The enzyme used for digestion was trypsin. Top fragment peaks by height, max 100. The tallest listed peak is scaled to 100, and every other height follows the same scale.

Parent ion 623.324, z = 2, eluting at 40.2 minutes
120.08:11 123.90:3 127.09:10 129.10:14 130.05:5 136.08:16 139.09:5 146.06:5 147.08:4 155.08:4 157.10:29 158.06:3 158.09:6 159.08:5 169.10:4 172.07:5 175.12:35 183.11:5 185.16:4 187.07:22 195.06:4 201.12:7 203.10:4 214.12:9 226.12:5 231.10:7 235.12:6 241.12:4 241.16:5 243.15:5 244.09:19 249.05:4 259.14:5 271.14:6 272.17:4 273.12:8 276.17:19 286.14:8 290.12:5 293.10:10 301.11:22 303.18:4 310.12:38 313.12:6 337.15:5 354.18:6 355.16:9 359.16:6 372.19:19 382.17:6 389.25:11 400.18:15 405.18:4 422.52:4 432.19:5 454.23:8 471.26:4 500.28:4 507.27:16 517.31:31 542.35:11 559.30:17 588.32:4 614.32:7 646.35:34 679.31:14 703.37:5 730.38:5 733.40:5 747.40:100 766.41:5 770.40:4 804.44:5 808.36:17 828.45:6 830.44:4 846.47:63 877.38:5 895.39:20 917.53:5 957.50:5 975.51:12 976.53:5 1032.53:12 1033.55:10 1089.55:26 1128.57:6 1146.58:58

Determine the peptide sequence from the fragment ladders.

Converting the precursor at m/z 623.324 (2+) to neutral mass gives 1244.633 Da.

In the y series, reading runs from the C-terminus and begins at water plus a proton (19.018):
y1 175.12: +156.10 = R
y2 276.17: +101.05 = T
y3 389.25: +113.08 = L/I
y4 517.31: +128.06 = Q
y5 646.35: +129.04 = E
y6 747.40: +101.05 = T
y7 846.47: +99.07 = V
y8 975.51: +129.04 = E
y9 1032.53: +57.02 = G
y10 1089.55: +57.02 = G
y11 1146.58: +57.03 = G
The whole peptide (MH+) lies 99.06 above the last y ion, matching V

b ladder, starting at 1.007 for a proton, read from the N-terminus:
b(n) 157.10: +156.09 = a gap that fits R, or G + V (order open)
b(n) 214.12: +57.02 = G
b(n) 271.14: +57.02 = G
b(n) 400.18: +129.04 = E

The peptide assignment is VGGGEVTEQLTR, for which the calculated mass is 1244.636 Da. The steps do not tell L from I, so the letters chosen there are not shown by the ladders.

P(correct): 0.99
What each peak is:
y1	175.12
y2	276.17
y3	389.25
y4	517.31
y5	646.35
y6	747.40
y7	846.47
y8	975.51
y9	1032.53
y10	1089.55
y11	1146.58
b2	157.10
b3	214.12
b4	271.14
b5	400.18
y1-NH3	158.09
y2-NH3	259.14
y6-NH3	730.38
y7-H2O	828.45
y8-H2O	957.50
y11-H2O	1128.57
b2-H2O	139.09
b5-H2O	382.17
a2	129.10
a4	243.15
a5	372.19
parent-H2O^2+	614.32
int GE-CO	159.08
int GGG	172.07
int VT-H2O	183.11
int GE	187.07
int VT	201.12
int TE-CO	203.10
int TE	231.10
int GGE	244.09
int GEV	286.14
int GGGE	301.11
int TEQ	359.16